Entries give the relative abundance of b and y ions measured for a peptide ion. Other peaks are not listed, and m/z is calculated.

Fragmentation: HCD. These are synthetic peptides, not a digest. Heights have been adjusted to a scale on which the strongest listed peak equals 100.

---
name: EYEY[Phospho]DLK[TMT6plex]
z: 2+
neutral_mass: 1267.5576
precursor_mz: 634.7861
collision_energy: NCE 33
x: [293.1132,376.2757,422.1558,488.7331,489.3598,570.2648,604.3867,847.4164,976.4590]
I: [11.0,100.0,2.0,7.0,41.0,7.0,44.0,31.0,8.0]
annotation: ["b2","y1","b3","y5++","y2","y6++","y3","y4","y5"]

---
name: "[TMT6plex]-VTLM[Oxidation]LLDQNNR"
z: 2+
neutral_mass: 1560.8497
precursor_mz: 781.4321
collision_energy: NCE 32
x: [175.1190,289.1619,329.2386,403.2048,430.2863,531.2634,543.3704,646.2903,690.4058,759.3744,803.4898,872.4584,916.5739,1019.4938,1031.6008,1132.5779,1159.6594,1233.6256,1273.7024,1387.7452]
I: [15.0,3.0,49.0,4.0,26.0,100.0,22.0,11.0,10.0,11.0,10.0,15.0,9.0,5.0,21.0,4.0,3.0,13.0,1.0,3.0]
annotation: ["y1","y2","b1","y3","b2","y4","b3","y5","b4","y6","b5","y7","b6","y8","b7","y9","b8","y10","b9","b10"]

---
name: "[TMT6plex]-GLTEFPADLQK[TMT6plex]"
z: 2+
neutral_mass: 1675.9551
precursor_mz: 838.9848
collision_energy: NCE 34
x: [287.1917,376.2757,400.2757,450.7712,501.3234,504.3343,524.3054,617.4184,630.3660,732.4453,777.4344,803.4824,874.4872,900.5352,945.5243,1047.6036,1060.5513,1173.6353,1176.6462,1277.6938,1301.6938,1390.7780]
I: [33.0,64.0,48.0,3.0,31.0,29.0,1.0,92.0,100.0,15.0,76.0,9.0,5.0,83.0,7.0,20.0,44.0,7.0,7.0,12.0,7.0,2.0]
annotation: ["b1","y1","b2","y6++","b3","y2","y7++","y3","b4","y4","b5","y5","b6","y6","b7","y7","b8","b9","y8","y9","b10","y10"]

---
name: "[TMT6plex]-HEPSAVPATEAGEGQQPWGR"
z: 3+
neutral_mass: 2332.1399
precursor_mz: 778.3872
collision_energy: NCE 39
x: [175.1190,232.1404,248.6395,297.1659,340.6819,367.2291,376.2004,418.2197,425.7346,496.2717,515.2725,643.3311,680.3565,751.3936,771.3896,828.4111,850.4620,957.4537,1014.4752,1018.5519,1085.5123,1214.5549,1315.6025,1386.6396,1483.6924]
I: [13.0,16.0,5.0,17.0,36.0,26.0,27.0,8.0,12.0,87.0,69.0,12.0,19.0,99.0,5.0,35.0,100.0,10.0,44.0,6.0,37.0,13.0,13.0,9.0,17.0]
annotation: ["y1","y2","b2++","b3++","b4++","b1","b5++","y3","b6++","b2","y4","y5","b4","b5","y6","y7","b6","y8","y9","b8","y10","y11","y12","y13","y14"]

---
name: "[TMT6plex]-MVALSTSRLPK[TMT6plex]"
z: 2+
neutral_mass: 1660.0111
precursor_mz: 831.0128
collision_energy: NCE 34
x: [361.2107,376.2757,460.2791,473.3285,531.3162,538.3102,586.4125,643.3786,644.4003,650.9111,731.4323,829.5457,832.4800,919.5120,930.5934,1017.6254,1075.6132,1130.7095,1188.6971,1201.7466,1285.7500,1300.8149]
I: [97.0,44.0,59.0,100.0,67.0,19.0,22.0,4.0,36.0,4.0,19.0,5.0,8.0,9.0,10.0,29.0,18.0,22.0,7.0,53.0,4.0,41.0]
annotation: ["b1","y1","b2","y2","b3","b8++","y3","b10++","b4","y10++","b5","y5","b6","b7","y6","y7","b8","y8","b9","y9","b10","y10"]

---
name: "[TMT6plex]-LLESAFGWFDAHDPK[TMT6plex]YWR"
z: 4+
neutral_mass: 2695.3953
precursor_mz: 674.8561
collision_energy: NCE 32
x: [175.1190,343.2543,361.1983,410.8909,434.5699,456.3383,472.9122,489.7898,521.9351,524.2616,547.3032,583.9615,585.3809,602.9686,615.8327,651.3513,651.9915,672.4130,708.8647,743.4501,782.3989,859.9224,875.4386,890.5185,903.9493,947.5400,977.4835,978.5723,1093.5992,1133.6193,1230.6581,1395.7146,1466.7517]
I: [12.0,12.0,3.0,5.0,4.0,14.0,3.0,100.0,10.0,2.0,12.0,4.0,21.0,5.0,18.0,47.0,4.0,44.0,41.0,71.0,63.0,3.0,19.0,22.0,39.0,54.0,9.0,39.0,4.0,6.0,2.0,2.0,1.0]
annotation: ["y1","b1","y2","y7+++","y8+++","b2","y9+++","y5++","y10+++","y3","y6++","y11+++","b3","y12+++","y7++","y8++","y13+++","b4","y9++","b5","y10++","b13++","y11++","b6","y12++","b7","y13++","y5","y6","b8","y7","b10","b11"]

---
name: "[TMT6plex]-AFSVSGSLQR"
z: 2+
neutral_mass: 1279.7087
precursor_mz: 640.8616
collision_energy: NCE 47
x: [175.1190,301.2073,303.1775,416.2616,448.2757,503.2936,535.3077,560.3151,634.3762,647.3471,721.4082,746.4155,778.4297,833.4476,865.4617,980.5160]
I: [100.0,77.0,14.0,7.0,44.0,5.0,79.0,8.0,29.0,10.0,16.0,5.0,23.0,9.0,14.0,6.0]
annotation: ["y1","b1","y2","y3","b2","y4","b3","y5","b4","y6","b5","y7","b6","y8","b7","y9"]